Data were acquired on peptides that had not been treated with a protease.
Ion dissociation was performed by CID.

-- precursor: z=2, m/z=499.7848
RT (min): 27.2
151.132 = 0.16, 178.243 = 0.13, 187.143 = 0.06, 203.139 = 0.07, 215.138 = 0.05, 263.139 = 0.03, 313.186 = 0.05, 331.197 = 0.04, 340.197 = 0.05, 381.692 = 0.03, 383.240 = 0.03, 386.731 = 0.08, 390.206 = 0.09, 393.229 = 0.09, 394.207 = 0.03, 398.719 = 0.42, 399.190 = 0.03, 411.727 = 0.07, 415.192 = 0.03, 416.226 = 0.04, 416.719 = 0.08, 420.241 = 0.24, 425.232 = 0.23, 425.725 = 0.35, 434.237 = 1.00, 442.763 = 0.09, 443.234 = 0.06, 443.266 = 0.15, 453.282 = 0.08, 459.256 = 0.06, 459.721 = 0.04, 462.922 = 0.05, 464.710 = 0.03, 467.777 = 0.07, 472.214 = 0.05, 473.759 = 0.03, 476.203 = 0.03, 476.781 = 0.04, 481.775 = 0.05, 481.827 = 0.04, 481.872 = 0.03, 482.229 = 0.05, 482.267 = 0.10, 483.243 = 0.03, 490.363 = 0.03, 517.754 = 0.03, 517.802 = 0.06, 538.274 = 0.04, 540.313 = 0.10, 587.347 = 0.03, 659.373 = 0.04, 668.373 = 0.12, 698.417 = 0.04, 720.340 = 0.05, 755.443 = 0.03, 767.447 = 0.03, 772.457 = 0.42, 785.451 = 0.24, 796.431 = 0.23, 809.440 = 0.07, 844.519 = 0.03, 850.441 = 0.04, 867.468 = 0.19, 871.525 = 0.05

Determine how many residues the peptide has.
9 amino acid residues.

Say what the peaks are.
b8^2+: 434.24
b7^2+: 398.72
b8-17^2+: 425.73
b7: 796.43
b8-18^2+: 425.23
b8: 867.47
b6: 668.37
b5: 540.31
y8^2+: 442.76
b7-17^2+: 390.21
b4: 453.28
y2: 203.14
y4: 459.26
y3-18: 313.19
b3: 340.20
y3: 331.20
b8-17: 850.44
y6: 659.37
int. SQQA: 415.19

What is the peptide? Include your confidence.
{"NPKISQQAL": "very high"}

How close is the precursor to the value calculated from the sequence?
The error is -0.6 ppm relative to the theoretical m/z of 499.7851.

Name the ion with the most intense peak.
Identity of m/z 434.237: b8^2+ - the first 8 residues (NPKISQQA), charge 2+.